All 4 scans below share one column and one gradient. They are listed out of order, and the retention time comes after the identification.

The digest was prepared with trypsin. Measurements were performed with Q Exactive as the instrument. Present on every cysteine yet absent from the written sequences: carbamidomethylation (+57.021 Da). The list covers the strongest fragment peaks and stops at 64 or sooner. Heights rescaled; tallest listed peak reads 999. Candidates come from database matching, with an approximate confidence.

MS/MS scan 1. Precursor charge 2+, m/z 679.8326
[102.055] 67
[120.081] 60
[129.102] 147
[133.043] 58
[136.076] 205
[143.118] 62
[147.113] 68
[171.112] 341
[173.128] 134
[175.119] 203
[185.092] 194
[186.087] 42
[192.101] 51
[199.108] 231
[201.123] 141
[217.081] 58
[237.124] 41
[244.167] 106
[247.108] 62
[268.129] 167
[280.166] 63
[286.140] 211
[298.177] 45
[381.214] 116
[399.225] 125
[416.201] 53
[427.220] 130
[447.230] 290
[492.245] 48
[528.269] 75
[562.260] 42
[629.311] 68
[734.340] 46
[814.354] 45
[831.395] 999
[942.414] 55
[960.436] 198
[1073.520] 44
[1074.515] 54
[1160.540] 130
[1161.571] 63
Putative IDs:
  TPSIEPTADGNTR (0.99)
Peak labels:
175.119,y1
447.230,y4
562.260,y5
734.340,y7
831.395,y8
416.201,y8++
960.436,y9
1073.520,y10
1160.540,y11
629.311,y12++
199.108,b2
286.140,b3
399.225,b4
528.269,b5
942.414,y9-H2O
268.129,b3-H2O
381.214,b4-H2O
171.112,a2
173.128,internal SI-CO
185.092,internal PS
201.123,internal SI
280.166,internal PSI-H2O
298.177,internal PSI
427.220,internal PSIE
102.055,E immonium
1074.515,y10 isotope
RT: 28.0 min

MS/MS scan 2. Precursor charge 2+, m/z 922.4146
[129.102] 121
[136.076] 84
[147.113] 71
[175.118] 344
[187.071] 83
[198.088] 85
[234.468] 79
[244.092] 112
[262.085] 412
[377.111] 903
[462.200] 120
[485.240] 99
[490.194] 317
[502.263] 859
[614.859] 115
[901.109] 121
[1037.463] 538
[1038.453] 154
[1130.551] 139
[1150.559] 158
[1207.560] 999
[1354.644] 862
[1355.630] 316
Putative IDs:
  M[Oxidation]NDLFGLNSNGYPTER (0.99)
Peak labels:
175.118,y1
502.263,y4
1037.463,y9
1150.559,y10
1207.560,y11
1354.644,y12
262.085,b2
377.111,b3
490.194,b4
485.240,y4-NH3
198.088,b2-CH4SO
462.200,a4
136.076,Y immonium
RT: 68.3 min

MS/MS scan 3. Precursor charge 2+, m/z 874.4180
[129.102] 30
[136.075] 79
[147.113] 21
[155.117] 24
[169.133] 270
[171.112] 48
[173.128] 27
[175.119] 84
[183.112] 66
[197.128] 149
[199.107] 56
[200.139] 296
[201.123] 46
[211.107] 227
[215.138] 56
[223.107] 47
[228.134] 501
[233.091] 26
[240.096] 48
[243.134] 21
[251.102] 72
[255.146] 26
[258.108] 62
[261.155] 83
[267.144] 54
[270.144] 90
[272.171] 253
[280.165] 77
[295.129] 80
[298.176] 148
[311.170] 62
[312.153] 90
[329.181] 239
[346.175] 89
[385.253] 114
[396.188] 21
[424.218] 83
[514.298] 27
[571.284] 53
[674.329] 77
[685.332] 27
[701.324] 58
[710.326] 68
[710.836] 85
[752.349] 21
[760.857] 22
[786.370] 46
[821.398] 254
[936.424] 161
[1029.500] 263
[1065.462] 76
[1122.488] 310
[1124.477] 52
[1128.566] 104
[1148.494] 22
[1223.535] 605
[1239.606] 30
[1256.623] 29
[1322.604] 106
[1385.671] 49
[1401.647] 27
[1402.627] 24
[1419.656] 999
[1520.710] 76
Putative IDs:
  NLTPVTGEDFCEIPR (0.99)
Peak labels:
175.119,y1
272.171,y2
385.253,y3
514.298,y4
674.329,y5
821.398,y6
936.424,y7
1065.462,y8
1122.488,y9
1223.535,y10
1322.604,y11
1419.656,y12
710.326,y12++
1520.710,y13
760.857,y13++
228.134,b2
329.181,b3
255.146,y2-NH3
1401.647,y12-H2O
1402.627,y12-NH3
701.324,y12-H2O++
752.349,y13-NH3++
211.107,b2-NH3
311.170,b3-H2O
312.153,b3-NH3
200.139,a2
169.133,internal PV-CO
171.112,internal TP-CO
173.128,internal VT-CO
183.112,internal VT-H2O
197.128,internal PV
199.107,internal TP
201.123,internal VT
215.138,internal LT
243.134,internal EI
280.165,internal TPV-H2O
298.176,internal TPV
Looks chimeric with: YSIEQVGVSTNFYGGK/2 at m/z 874.92, with y1 147.113, b2 251.102, y3 261.155, y4 424.218, y5 571.284, y6 685.332, y10 1029.500, y11 1128.566, y12 1256.623, y13 1385.671
RT: 68.7 min

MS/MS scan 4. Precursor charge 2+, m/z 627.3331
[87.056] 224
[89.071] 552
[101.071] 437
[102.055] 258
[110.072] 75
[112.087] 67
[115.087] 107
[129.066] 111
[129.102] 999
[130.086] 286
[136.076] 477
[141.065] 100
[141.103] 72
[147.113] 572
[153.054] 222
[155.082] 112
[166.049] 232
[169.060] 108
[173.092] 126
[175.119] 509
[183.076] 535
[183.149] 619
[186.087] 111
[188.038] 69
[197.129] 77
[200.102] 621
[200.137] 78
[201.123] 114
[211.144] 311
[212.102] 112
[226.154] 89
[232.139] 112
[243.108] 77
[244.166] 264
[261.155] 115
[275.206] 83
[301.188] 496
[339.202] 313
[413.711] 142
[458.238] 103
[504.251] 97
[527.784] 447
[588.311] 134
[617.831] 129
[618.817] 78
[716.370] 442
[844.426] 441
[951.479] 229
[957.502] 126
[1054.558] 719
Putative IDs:
  AQPLQQEVQGR (0.99)
Peak labels:
175.119,y1
232.139,y2
588.311,y5
716.370,y6
844.426,y7
957.502,y8
1054.558,y9
527.784,y9++
200.102,b2
413.711,y7-H2O++
183.076,b2-NH3
618.817,precursor-NH3++
339.202,internal QPL
101.071,Q immonium
102.055,E immonium
112.087,R-NH3 immonium
RT: 26.7 min